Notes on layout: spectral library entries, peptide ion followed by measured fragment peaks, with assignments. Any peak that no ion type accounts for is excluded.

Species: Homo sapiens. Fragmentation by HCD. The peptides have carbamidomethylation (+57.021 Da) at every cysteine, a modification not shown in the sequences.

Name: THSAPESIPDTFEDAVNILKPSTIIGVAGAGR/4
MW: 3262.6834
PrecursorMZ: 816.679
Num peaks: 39
227.102 200 PE internal
228.134 85 NI internal
239.114 161 b2
242.187 100 LK internal
286.140 81 DAV internal
296.124 130 PES-H2O internal
314.134 190 PES internal
360.197 426 y4
379.170 146 b4-H2O
397.182 272 b4
399.223 84 PSTI internal
431.236 398 y5
530.304 206 y6
587.325 912 y7
590.244 91 PDTFE internal
613.863 155 y13^2
623.282 121 b6
692.298 376 b7-H2O
700.409 438 y8
705.272 192 PDTFED internal
710.308 313 b7
783.969 141 y16^2
795.393 97 a8
805.384 566 b8-H2O
813.486 113 y9
814.440 156 y24^3
814.771 264 y24^3 13C
823.392 814 b8
833.507 89 y17^2
869.021 125 y18^2
926.537 136 y19^2
991.060 145 y20^2
991.561 210 y20^2 13C
1064.588 139 y21^2
1098.625 999 y12
1115.111 151 y22^2
1221.156 536 y24^2
1226.733 164 y13
1339.805 130 y14
Match probability: 0.99